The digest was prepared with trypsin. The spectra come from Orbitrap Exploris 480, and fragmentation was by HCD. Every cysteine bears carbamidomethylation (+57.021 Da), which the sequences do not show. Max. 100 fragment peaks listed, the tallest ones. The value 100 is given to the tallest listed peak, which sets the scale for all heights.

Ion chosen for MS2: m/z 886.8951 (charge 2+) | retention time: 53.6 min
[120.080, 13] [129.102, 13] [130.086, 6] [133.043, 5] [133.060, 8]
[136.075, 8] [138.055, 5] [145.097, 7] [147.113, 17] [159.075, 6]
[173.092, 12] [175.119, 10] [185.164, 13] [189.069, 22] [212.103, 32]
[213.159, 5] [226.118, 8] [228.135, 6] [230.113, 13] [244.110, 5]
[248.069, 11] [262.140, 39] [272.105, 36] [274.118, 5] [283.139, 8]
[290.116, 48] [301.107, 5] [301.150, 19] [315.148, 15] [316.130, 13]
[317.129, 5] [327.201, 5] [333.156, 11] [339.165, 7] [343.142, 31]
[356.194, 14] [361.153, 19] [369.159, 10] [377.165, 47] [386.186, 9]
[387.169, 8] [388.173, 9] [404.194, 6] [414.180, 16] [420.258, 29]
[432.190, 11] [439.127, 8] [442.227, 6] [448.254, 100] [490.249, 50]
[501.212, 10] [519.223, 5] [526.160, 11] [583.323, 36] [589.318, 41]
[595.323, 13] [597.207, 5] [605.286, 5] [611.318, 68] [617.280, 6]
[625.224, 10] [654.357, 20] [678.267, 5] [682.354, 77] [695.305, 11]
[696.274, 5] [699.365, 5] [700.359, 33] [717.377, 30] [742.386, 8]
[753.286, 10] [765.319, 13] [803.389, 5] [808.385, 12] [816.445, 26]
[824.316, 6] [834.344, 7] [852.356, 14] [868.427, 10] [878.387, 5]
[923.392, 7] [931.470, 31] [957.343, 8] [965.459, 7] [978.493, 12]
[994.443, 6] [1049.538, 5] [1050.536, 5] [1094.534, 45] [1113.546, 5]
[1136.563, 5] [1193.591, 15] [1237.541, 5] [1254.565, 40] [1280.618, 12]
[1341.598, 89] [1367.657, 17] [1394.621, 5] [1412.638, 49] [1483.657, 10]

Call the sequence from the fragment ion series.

The precursor ion at m/z 886.8951 carries charge 2+, so its neutral mass is 1771.776 Da.

y ladder from the C-terminus, baseline water + proton = 19.018:
y1 147.113: +128.095 = K
y2 262.140: +115.027 = D
y3 377.165: +115.025 = D
y4 490.249: +113.084 = L/I
y5 589.318: +99.069 = V
y6 717.377: +128.059 = Q
y7 816.445: +99.068 = V
y8 931.470: +115.025 = D
y9 1094.534: +163.064 = Y
y10 1254.565: +160.031 = C(+57.02)
y11 1341.598: +87.033 = S
y12 1412.638: +71.040 = A
y13 1483.657: +71.019 = A
Last y ion to MH+: 289.13 = an open gap

b fragments, read from the N-terminus, starting with one proton (1.007):
b2 189.069: +188.062 = a gap consistent with G + M, or S + T
b3 290.116: +101.047 = T
b4 361.153: +71.037 = A
b5 432.190: +71.037 = A
b6 519.223: +87.033 = S
b 957.343: +438.120 = an open gap

Combined: <gap 188.062>TAASCYDVQVLDDK. These steps give only the mass of each gap. Mass does not tell L from I, so L stands for either.

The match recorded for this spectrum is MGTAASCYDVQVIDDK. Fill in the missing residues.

188.062 = MG (calculated 188.062)
Calculated mass 1771.776 Da; observed 1771.776 Da.

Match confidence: firm
Peaks accounted for:
y1-H2O 129.102
y1-NH3 130.086
immonium C(cam) 133.043
immonium Y 136.075
internal-TA-CO 145.097
y1 147.113
internal-GT 159.075
internal-TA 173.092
internal-VI-CO 185.164
b2 189.069
internal-GTA-H2O 212.103
internal-VI 213.159
internal-VQ 228.135
internal-GTA 230.113
internal-SC 248.069
y2 262.140
b3-H2O 272.105
b3 290.116
internal-GTAA 301.150
internal-VQV 327.201
a4 333.156
b4-H2O 343.142
b4 361.153
y3 377.165
a5 404.194
b5-H2O 414.180
b5 432.190
internal-CYD 439.127
internal-DVQV 442.227
y4 490.249
b6-H2O 501.212
b6 519.223
internal-SCYD 526.160
y5 589.318
y6-H2O 699.365
y6 717.377
y7 816.445
precursor-NH3^2+ 878.387
y8 931.470
b9 957.343
y9 1094.534
y10-NH3 1237.541
y10 1254.565
y11 1341.598
y12-H2O 1394.621
y12 1412.638
y13 1483.657